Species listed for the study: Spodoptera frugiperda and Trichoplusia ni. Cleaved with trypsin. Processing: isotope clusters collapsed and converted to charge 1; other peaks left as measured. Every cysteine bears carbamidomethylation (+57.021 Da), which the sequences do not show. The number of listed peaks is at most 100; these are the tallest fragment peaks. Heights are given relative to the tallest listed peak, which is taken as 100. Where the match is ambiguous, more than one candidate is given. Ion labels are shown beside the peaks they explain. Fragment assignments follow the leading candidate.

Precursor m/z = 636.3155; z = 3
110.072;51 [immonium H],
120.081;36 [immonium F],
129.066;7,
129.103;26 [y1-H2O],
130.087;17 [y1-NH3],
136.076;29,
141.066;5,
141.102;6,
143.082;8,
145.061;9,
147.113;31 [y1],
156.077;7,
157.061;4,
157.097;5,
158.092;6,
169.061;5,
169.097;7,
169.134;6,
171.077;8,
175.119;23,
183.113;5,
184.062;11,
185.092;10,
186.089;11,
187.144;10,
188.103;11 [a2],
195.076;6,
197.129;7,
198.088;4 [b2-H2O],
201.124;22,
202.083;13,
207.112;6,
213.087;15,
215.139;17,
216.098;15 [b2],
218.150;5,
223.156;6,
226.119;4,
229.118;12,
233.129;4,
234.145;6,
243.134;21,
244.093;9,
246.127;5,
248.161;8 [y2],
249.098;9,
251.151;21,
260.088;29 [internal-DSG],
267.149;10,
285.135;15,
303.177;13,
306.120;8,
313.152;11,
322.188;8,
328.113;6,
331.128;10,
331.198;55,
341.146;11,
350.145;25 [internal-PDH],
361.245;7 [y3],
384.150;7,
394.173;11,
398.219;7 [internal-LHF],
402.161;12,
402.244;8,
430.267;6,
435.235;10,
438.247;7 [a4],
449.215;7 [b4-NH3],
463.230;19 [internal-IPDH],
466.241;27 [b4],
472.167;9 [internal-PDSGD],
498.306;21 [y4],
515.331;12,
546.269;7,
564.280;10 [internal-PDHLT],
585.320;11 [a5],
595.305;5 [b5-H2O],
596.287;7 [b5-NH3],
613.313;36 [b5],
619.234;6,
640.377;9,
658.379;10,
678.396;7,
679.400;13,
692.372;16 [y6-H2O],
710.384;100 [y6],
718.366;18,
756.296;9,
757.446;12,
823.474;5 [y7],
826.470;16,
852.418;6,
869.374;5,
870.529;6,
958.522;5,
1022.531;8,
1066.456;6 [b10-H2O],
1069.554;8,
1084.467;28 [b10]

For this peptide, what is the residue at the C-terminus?
K = lysine.

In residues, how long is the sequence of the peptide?
Residues: 17.

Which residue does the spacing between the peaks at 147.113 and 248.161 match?
Subtraction gives 101.048, which matches the residue mass of threonine (T) (101.048).

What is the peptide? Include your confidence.
NTLHFPDSGDIPDHLTK [firm, 99%]